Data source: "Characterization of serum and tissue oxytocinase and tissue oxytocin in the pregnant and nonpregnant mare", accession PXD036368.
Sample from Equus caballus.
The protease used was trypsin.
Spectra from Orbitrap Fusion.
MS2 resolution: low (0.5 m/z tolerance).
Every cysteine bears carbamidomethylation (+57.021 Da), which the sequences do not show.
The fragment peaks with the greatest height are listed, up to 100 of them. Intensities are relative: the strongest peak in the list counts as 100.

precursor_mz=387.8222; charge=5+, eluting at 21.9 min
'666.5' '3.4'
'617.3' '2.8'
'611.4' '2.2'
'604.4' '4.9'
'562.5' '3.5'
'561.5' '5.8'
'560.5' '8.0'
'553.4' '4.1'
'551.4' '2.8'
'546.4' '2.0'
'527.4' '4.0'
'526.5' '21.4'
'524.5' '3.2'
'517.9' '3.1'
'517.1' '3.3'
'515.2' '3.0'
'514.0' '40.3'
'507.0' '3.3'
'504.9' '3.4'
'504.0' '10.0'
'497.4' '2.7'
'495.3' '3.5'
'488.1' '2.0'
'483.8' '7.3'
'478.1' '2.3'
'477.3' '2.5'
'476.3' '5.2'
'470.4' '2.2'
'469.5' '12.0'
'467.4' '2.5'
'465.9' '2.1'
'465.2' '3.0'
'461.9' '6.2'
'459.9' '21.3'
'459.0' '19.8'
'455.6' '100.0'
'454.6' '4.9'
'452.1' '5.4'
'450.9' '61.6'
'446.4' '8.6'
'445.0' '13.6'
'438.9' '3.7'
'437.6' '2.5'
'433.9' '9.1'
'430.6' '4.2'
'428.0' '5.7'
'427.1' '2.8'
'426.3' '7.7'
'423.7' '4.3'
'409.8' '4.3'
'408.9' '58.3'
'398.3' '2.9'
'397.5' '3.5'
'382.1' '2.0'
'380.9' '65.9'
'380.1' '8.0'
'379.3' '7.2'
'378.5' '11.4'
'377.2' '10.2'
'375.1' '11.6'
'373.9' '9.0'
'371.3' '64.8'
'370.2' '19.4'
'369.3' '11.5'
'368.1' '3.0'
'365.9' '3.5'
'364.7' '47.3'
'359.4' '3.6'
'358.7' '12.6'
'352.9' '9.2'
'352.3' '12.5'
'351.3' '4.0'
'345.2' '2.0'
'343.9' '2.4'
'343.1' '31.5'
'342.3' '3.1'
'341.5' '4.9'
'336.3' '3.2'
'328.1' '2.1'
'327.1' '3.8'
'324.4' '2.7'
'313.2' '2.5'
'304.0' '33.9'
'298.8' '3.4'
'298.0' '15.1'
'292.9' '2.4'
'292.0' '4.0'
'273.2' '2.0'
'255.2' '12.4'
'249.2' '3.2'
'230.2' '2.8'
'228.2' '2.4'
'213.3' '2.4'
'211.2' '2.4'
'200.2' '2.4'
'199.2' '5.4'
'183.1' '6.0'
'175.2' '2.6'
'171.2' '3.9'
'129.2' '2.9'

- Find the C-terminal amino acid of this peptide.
  The residue is arginine (R).

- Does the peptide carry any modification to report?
  No reportable modification.

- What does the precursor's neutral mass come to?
  1934.075 Da, calculated as (m/z − 1.00728) × 5.

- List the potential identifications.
  1. VQHSTLKDPLIVKWDR, probability 99%

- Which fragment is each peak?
  228.2,b2
304.0,b8+++
343.1,y8+++
352.3,y5++
408.9,y6++
446.4,b8-H2O++
455.6,b8++
476.3,y3
504.0,b9++
514.0,y8++
604.4,y4

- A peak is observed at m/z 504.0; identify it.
  Ion: b9++. m/z: 504.0. Corresponds to the first 9 residues (VQHSTLKDP), charge 2+.